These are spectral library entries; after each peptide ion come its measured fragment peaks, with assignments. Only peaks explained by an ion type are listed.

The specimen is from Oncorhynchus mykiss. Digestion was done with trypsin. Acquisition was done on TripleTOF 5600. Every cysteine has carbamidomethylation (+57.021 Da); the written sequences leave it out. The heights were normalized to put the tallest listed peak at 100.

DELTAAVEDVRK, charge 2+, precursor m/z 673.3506
245.073	44	b2
358.166	28	b3
402.280	63	y3
459.217	36	b4
512.235	28	b5-H2O
646.357	28	y5
816.461	100	y7
887.499	90	y8
971.528	14	y9-NH3
Certainty: 99%

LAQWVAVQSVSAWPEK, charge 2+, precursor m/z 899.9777
227.103	13	int. PE
276.155	9	y2
299.171	6	int. AVQ
313.185	34	b3
355.197	8	y3-H2O
357.194	12	int. WVA
373.206	98	y3
386.182	17	int. AQW
414.211	10	int. QWV
471.271	12	a4
485.251	11	int. AQWV
499.264	19	b4
541.275	9	y4-H2O
542.258	6	y4-NH3
559.287	41	y4
598.330	13	b5
630.317	8	y5
652.352	8	b6-NH3
669.364	15	b6
717.356	24	y6
768.437	10	b7
816.419	10	y7
903.454	27	y8
1014.497	8	y9-NH3
1031.511	23	y9
1130.590	30	y10
1201.612	100	y11
1300.693	39	y12
1486.766	22	y13
Certainty: 99%

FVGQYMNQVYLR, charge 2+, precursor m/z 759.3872
219.148	45	a2
247.146	37	b2
451.264	21	y3
661.359	12	y5-NH3
792.429	56	y6
923.483	62	y7
1086.536	96	y8
1254.597	21	y10-NH3
1271.603	100	y10
1370.696	6	y11
Certainty: 99%